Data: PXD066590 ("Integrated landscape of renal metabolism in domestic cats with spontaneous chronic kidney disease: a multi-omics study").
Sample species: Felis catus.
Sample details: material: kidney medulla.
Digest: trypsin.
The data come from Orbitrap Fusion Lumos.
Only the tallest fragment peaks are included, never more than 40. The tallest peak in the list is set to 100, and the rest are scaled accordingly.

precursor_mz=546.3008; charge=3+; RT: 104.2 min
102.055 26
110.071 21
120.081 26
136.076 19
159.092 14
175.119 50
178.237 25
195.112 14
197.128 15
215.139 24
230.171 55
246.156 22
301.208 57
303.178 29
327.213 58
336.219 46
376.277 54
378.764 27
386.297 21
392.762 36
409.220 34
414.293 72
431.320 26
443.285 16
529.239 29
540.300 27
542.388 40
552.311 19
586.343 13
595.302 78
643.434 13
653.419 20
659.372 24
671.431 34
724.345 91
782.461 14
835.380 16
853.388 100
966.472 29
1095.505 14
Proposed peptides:
1) AIK(+229.16)ELEEWYAR 99%
Calculated monoisotopic mass: 1635.8823 Da | Precursor error: -1.1 ppm | Matched intensity: 61% | Protein match: Clathrin light chain (CLTA, A0ABI7WWC5) | Protein positions: 139-149 | Protein's organism: Felis catus | Order taken from the database: A1-K3
Annotated peaks:
853.388 y6
724.345 y5
595.302 y4
327.213 b4-H2O++
230.171 tag ion
175.119 y1
336.219 b4++
542.388 b3
392.762 b5++
409.220 y3
671.431 b4
966.472 y7
540.300 prec-H2O+++
102.055 immonium E
246.156 y2
653.419 b4-H2O
136.076 immonium Y
835.380 y6-H2O
1095.505 y8
159.092 immonium W
643.434 a4